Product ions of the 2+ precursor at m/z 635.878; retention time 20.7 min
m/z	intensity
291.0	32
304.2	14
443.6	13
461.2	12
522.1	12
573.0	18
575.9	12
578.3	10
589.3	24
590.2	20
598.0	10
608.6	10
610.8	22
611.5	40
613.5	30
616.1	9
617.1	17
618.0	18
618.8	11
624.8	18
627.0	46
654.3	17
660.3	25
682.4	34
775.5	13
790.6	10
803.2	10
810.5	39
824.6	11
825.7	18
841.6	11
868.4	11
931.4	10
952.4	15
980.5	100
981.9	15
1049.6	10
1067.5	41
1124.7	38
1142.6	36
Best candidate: LIIRDAQGLSGK
Assignment confidence: high
Mods: none
Formula: C55H99N17O17
Theoretical neutral mass: 1269.7405 Da
Explained intensity: 54%
Bond coverage: 8 of 11
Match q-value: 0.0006
Protein match: PH (Pleckstrin Homology) domain-containing protein (C8U37_10571, A0A2T5IMY1)
Location: 50-61
Measured neutral mass: 1269.741 Da
What each peak is:
| m/z | ion |
|---|---|
| 291.0 | y3 |
| 461.2 | y5 |
| 589.3 | y6 |
| 611.5 | b5 |
| 627.0 | p-H2O 2+ |
| 660.3 | y7 |
| 682.4 | b6 |
| 775.5 | y8 |
| 810.5 | b7 |
| 931.4 | y9 |
| 980.5 | b9 |
| 1049.6 | b10-H2O |
| 1067.5 | b10 |
| 1124.7 | b11 |

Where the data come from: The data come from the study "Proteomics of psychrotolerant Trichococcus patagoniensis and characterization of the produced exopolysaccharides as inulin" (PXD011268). Organism: Trichococcus patagoniensis. Conditions of this sample: strain: DSM 18806T; material: cells; treatment: growth at 0 °C; extract: French press lysate, in-gel tryptic digest; fraction: gel slice d. Digestion protease: trypsin. The measurements used LTQ Orbitrap as the mass spectrometer and CID for fragmentation. Fragment m/z values are accurate only to about 0.5.